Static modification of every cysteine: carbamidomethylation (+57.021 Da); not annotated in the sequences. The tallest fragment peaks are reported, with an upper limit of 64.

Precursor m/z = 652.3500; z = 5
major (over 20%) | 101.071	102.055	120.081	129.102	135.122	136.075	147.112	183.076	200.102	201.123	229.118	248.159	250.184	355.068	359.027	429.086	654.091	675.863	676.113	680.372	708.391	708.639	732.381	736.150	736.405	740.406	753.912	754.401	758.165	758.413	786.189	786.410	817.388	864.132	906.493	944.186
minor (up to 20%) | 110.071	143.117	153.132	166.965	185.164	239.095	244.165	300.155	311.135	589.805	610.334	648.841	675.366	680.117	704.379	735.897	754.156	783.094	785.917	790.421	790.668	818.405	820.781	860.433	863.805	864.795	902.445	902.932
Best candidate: VEAQLQELQVKFNEGERVRTELADKVTK (confidence 90%)
Elemental formula: C141H237N41O47; Theoretical neutral mass: 3256.7416 Da; Neutral mass: 3256.714 Da
Annotation:
m/z 101.071: imm Q
m/z 102.055: imm E
m/z 120.081: imm F
m/z 129.102: y1-18
m/z 147.112: y1
m/z 201.123: a2
m/z 229.118: b2
m/z 248.159: y2
m/z 300.155: b3
m/z 740.406: y19^3
m/z 783.094: y20^3
m/z 820.781: y21^3
m/z 863.805: y22^3
m/z 864.132: y22^3 13C
m/z 906.493: y23^3
m/z 944.186: y24^3

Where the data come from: The sample was prepared from Homo sapiens. The protein sample was treated with trypsin for digestion. The method of fragmentation was HCD.